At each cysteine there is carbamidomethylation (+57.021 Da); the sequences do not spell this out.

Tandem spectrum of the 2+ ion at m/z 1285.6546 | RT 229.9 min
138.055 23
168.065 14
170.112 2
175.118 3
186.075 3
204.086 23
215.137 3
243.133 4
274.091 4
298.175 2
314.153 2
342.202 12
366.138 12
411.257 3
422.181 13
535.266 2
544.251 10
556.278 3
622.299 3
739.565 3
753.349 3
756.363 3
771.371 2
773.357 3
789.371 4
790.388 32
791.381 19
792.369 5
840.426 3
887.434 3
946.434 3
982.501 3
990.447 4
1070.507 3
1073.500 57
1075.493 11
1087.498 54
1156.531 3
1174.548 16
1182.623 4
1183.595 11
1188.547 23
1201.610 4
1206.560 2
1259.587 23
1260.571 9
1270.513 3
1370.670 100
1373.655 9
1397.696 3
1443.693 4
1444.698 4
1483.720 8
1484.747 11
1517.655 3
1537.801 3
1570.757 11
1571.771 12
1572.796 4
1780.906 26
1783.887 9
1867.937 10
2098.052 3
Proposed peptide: DIVMTQTPLSLPVTPGEPASISCR with an M+1 precursor (0.90)
Modifications: only the fixed ones
Cleavages seen: 9 of 23
Order taken from the database: D1-T7, P8-L11, P12-V13, P15-E17, P18-A19, S22-C23
Assignments: y(1) 175.118 | int. PLS 298.175 | int. PLSL 411.257 | y(3) 422.181 | y(4) 535.266 | y(5) 622.299 | b(7)-H2O 771.371 | y(7)-NH3 773.357 | b(7) 789.371 | y(7) 790.388 | b(9)-NH3 982.501 | y(10) 1073.500 | y(11)-H2O 1156.531 | y(11) 1174.548 | b(11)-NH3 1182.623 | y(13) 1370.670 | y(17) 1780.906

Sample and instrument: Species: Homo sapiens. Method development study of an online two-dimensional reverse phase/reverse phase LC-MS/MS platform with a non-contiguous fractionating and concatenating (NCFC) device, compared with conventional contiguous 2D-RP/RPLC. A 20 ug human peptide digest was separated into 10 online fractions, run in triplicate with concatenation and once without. Recorded for this sample: fraction: 01. Fragmentation: HCD.